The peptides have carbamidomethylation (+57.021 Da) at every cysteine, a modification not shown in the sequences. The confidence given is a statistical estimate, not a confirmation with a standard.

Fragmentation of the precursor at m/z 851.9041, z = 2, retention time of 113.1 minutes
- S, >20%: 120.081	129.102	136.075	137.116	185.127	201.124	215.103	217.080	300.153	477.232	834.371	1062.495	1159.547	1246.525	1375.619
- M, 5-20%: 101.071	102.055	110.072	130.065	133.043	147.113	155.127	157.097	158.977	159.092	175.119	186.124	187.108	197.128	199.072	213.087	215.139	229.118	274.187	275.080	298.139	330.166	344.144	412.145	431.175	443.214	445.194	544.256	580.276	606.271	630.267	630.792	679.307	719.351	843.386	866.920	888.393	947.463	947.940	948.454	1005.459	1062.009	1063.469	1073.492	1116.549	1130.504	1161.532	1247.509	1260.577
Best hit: VDIDTPDIN[Deamidated]IEGSEGK 0.99
Modified residues: deamidation on N9
Chemical formula: C71H115N17O31
Monoisotopic mass: 1701.7945 Da
Precursor error: -0.5 ppm
Intensity explained: 48%
Bonds covered: 11 of 15
From protein: Neuroblast differentiation-associated protein AHNAK (AHNAK, Q09666)
Protein positions: 3712-3727
Residues whose order the peaks leave open: V1-D2, G12-G15
Fragment ions: 1159.55 y11; 300.15 internal IEG; 129.10 y1-H2O; 215.10 b2; 1062.50 y10; 834.37 y8; 477.23 y5; 1375.62 y13; 606.27 y6; 580.28 y11 2+; 719.35 y7; 1260.58 y12; 443.21 b4; 445.19 internal DIDT; 147.11 y1; 330.17 internal IDT; 544.26 b5; 186.12 y2-H2O; 843.39 parent-NH3 2+; 344.14 internal DID; 102.06 immonium E; 679.31 y13-H2O 2+; 947.46 y9; 630.79 y12 2+; 187.11 a2

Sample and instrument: Sample from Homo sapiens. Proteins were proteolysed with trypsin. MS/MS fragmentation: HCD.